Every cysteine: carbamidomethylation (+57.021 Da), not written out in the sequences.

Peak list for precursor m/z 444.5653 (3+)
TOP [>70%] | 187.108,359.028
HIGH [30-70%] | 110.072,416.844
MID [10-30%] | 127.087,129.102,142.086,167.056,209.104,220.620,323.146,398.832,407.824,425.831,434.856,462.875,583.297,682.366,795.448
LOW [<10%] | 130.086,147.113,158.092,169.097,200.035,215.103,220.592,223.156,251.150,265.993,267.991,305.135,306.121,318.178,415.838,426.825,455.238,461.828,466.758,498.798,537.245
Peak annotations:
ion	m/z
Imm-H	110.072
y(1)-H2O	129.102
y(1)-NH3	130.086
y(1)	147.113
a(2)	187.108
b(2)	215.103
y(3)	318.178
internal NAH	323.146
y(4)	455.238
y(9)²⁺	466.758
b(5)	537.245
y(6)	583.297
y(7)	682.366
y(8)	795.448
Candidate: DVNAHIVGAHGNK
Assignment confidence: firm
Other candidates: none in contention
Chemical formula: C56H90N20O18; Precursor error: -0.1 ppm; Intensity explained: 38%; Cleavages seen: 8 of 12; Protein match: L-lactate dehydrogenase (PF3D7_1324900, Q76NM3); Position in protein: 173-185; Precursor neutral mass: 1330.674 Da

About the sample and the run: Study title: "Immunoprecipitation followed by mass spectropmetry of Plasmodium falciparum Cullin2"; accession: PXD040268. Sample source (organism): Plasmodium falciparum 3D7. Experimental condition: material: asexual blood-stage parasites (saponin-isolated); extract: anti-HA immunoprecipitate. Protein digestion was performed with trypsin. Data were collected with HCD fragmentation on Q Exactive HF.